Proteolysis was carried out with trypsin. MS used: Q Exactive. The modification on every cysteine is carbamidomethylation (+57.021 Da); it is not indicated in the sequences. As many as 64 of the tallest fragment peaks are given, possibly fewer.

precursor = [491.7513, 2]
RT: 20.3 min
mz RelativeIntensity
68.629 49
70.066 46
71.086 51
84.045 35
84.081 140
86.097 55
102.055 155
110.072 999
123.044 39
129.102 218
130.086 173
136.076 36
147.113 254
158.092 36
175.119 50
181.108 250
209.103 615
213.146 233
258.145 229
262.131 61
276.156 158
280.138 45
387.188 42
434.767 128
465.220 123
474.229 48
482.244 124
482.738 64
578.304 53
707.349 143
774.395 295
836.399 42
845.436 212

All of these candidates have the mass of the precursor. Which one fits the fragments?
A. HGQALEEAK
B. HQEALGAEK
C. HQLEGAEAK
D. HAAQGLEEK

Option D, HAAQGLEEK. Matched b and y ions per candidate: 3 for A, 5 for B, 3 for C and 9 for D.

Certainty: 99%
Fragment matches: 147.11 -> y1 | 276.16 -> y2 | 774.40 -> y7 | 845.44 -> y8 | 209.10 -> b2 | 280.14 -> b3 | 465.22 -> b5 | 578.30 -> b6 | 707.35 -> b7 | 129.10 -> y1-18 | 130.09 -> y1-17 | 258.15 -> y2-18 | 387.19 -> y3-18 | 262.13 -> b3-18 | 181.11 -> a2 | 84.05 -> immonium E-18 | 84.08 -> immonium K-17 | 86.10 -> immonium L/I | 102.06 -> immonium E | 110.07 -> immonium H